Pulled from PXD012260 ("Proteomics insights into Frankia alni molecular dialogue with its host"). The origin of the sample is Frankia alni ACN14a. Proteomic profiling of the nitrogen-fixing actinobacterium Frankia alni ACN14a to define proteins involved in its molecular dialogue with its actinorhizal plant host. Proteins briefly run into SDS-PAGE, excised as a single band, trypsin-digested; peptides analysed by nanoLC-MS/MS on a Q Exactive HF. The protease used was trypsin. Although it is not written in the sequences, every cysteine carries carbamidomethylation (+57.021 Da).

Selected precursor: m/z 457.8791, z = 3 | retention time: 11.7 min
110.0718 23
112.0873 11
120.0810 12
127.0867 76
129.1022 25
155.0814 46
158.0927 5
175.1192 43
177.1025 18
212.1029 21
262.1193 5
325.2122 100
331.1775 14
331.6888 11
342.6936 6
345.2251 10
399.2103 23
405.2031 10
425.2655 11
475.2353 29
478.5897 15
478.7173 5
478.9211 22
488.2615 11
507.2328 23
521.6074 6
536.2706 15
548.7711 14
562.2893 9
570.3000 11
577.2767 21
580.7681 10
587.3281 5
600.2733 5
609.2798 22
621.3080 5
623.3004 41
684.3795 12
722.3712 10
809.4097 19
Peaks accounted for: 175.12 y1, 399.21 y3, 536.27 y4, 623.30 y5, 722.37 y6, 809.41 y7, 405.20 y7^2, 478.72 y8^2, 507.23 y9^2, 580.77 y10^2, 609.28 y11^2, 155.08 b2, 212.10 b3, 158.09 y1-17, 475.24 y9-64^2, 548.77 y10-64^2, 577.28 y11-64^2, 600.27 y11-18^2, 127.09 a2, 262.12 internal GFG, 110.07 imm. H, 112.09 imm. R-17, 120.08 imm. F
Proposed peptides:
* GPGFGM[+15.9949]SVSHSHR (confidence 99%)
Mods: oxidation on M6; Theoretical neutral mass: 1370.6150 Da; Share of listed intensity explained: 63%; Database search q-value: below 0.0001; Observed mass: 1370.615 Da